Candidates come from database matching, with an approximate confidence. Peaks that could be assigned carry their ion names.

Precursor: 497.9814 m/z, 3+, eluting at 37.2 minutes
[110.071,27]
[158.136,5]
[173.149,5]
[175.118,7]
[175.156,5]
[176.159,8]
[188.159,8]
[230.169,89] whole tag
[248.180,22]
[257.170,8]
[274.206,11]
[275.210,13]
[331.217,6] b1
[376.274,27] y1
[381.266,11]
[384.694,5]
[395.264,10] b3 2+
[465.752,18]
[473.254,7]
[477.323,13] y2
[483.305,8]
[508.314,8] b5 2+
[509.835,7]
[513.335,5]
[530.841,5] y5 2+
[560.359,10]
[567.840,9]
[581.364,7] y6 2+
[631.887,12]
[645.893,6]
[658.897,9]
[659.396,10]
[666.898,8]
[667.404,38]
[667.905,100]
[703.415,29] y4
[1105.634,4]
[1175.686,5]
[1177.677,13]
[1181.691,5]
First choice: (tmt)-TTK(tmt)PQ(deam)TK(tmt) (confidence 0.98)
Precursor mass error: -3.6 ppm
Explained intensity: 32%
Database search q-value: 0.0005
Measured neutral mass: 1490.922 Da

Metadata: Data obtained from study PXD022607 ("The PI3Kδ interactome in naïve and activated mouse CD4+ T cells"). The sample comes from Mus musculus. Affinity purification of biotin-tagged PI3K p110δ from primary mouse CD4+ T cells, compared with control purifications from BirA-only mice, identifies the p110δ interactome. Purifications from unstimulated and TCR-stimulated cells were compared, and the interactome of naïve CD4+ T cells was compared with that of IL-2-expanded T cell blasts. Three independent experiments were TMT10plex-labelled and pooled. Recorded for this sample: material: CD4+ T cell blasts; extract: streptavidin affinity purification; mixed: p110δ-AviTag vs control pull-down, unstimulated vs TCR-stimulated. The digest was prepared with trypsin. Note that the data were acquired on Q Exactive Plus with HCD fragmentation.